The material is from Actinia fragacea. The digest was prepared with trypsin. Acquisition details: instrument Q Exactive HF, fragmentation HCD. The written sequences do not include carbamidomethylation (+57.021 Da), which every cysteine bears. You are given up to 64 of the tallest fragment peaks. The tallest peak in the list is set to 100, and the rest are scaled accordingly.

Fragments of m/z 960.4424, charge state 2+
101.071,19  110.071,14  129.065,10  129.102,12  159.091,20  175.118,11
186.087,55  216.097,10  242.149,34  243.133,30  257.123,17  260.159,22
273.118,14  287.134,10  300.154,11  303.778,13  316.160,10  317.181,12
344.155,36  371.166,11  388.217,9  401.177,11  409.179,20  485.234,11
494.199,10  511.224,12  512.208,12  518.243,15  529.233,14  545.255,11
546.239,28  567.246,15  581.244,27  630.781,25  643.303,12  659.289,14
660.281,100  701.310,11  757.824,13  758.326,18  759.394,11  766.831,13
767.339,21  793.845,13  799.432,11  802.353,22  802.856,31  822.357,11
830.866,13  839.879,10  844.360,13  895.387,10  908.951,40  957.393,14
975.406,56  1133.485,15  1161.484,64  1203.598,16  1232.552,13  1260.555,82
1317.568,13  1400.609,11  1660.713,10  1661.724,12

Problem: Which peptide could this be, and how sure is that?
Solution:
1. DGVHHNPSMWVGTNAGQI	99%

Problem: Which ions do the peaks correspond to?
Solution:
101.071  imm. Q
110.071  imm. H
129.065  int AG
159.091  imm. W
186.087  int NA
216.097  int TN
242.149  y(2)-H2O+
243.133  y(2)-NH3+
257.123  int AGQ
260.159  y(2)+
273.118  int GTN
287.134  int TNA
300.154  y(3)-NH3+
317.181  y(3)+
344.155  int GTNA
371.166  int NAGQ
388.217  y(4)+
409.179  b(4)+
485.234  y(5)-NH3+
518.243  a(5)+
546.239  b(5)+
581.244  b(10)++
630.781  b(11)++
643.303  y(7)-NH3+
659.289  b(12)++
660.281  b(6)+
701.310  b(13)-NH3++
757.824  b(14)-H2O++
758.326  b(14)-NH3++
759.394  y(8)+
766.831  b(14)++
767.339  b(14)++ 13C
793.845  b(15)-NH3++
802.353  b(15)++
802.856  b(15)++ 13C
822.357  b(16)-NH3++
830.866  b(16)++
844.360  b(8)+
957.393  b(9)-H2O+
975.406  b(9)+
1133.485  a(10)+
1161.484  b(10)+
1232.552  a(11)+
1260.555  b(11)+
1317.568  b(12)+
1400.609  b(13)-H2O+
1660.713  b(16)+
1661.724  b(16)+ 13C